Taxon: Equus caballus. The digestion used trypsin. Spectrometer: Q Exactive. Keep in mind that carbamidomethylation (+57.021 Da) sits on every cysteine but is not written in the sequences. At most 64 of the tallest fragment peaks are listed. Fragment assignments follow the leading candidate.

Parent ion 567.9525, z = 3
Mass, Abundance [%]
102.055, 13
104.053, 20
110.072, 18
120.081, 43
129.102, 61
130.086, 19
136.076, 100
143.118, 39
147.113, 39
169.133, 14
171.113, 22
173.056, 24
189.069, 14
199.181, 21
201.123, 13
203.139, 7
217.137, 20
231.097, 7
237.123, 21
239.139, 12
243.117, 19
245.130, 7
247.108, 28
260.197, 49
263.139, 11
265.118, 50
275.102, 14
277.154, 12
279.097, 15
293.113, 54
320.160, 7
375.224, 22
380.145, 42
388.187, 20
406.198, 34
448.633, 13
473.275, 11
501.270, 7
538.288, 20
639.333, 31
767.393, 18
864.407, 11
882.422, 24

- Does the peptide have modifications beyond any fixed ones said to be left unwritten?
  The answer is no.

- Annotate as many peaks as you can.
  102.055 a1, 104.053 imm(M), 129.102 y1-H2O, 130.086 y1-NH3, 136.076 imm(Y), 143.118 int(GL-CO), 147.113 y1, 171.113 int(GL), 173.056 int(DG), 189.069 int(MG), 217.137 int(IM-CO), 245.130 int(IM), 260.197 y2, 265.118 a2, 275.102 b2-H2O, 277.154 int(YL), 279.097 int(YD), 293.113 b2, 375.224 y3, 380.145 int(TYD), 388.187 b3-H2O, 406.198 b3, 501.270 b4-H2O, 538.288 y4, 639.333 y5, 767.393 y7, 864.407 y8-H2O, 882.422 y8

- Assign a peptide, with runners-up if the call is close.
  EYLIMGLDGATYDLK
Probability: 99%

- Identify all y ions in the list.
  y1, y2, y3, y4, y5, y7 and y8.

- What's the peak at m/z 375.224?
  The ion y3 accounts for m/z 375.224: the last 3 residues (DLK), charge 1+.

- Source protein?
  C4a anaphylatoxin (LOC100059239, A0A9L0R7H5), residues 1682 to 1696.

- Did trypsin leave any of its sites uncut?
  None were missed.